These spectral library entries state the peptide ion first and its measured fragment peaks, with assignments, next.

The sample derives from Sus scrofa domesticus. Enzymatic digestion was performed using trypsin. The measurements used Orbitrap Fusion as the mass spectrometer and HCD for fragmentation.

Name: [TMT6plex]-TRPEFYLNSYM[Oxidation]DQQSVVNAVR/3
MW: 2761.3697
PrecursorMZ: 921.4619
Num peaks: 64
120.080 14 imm(F)
136.075 64 imm(Y)
173.492 65
175.118 64 y1
230.170 59 whole tag
244.092 12 int. DQ
248.180 24
274.187 12 y2
285.155 14 int. VNA
345.224 12 y3
357.210 25 b4^2+
376.275 30
416.747 16
442.241 13 y4-NH3
459.267 39 y4
487.317 12 b2
498.278 37
512.276 41 b6^2+
554.821 27
558.335 58 y5
568.818 46 b7^2+
611.842 25
625.840 96 b8^2+
655.358 36
657.404 32 y6
660.349 38 b9-H2O^2+
667.396 15
669.356 77 b9^2+
696.387 13 b4-NH3
728.379 21
736.889 66
741.881 16 b10-H2O^2+
744.435 100 y7
750.888 36 b10^2+
792.405 17
792.908 18
841.406 17
843.454 20 b5-NH3
849.919 65
855.471 15 y8-NH3
872.493 60 y8
880.446 12
881.918 26 b12^2+
886.115 13
888.783 15
888.989 13
894.455 28
900.129 39 precursor-CH4SO^3+
902.444 20
913.948 12
914.446 15
926.504 16
983.526 42 y9-NH3
995.547 17 a6
1000.551 50 y9
1006.517 18 b6-NH3
1023.542 24 b6
1108.633 15 a7
1115.577 40 y10
1136.630 15 b7
1198.614 34 y11-CH4SO
1250.664 15 b8
1309.705 13 a9
1337.702 12 b9
Probability correct: 99%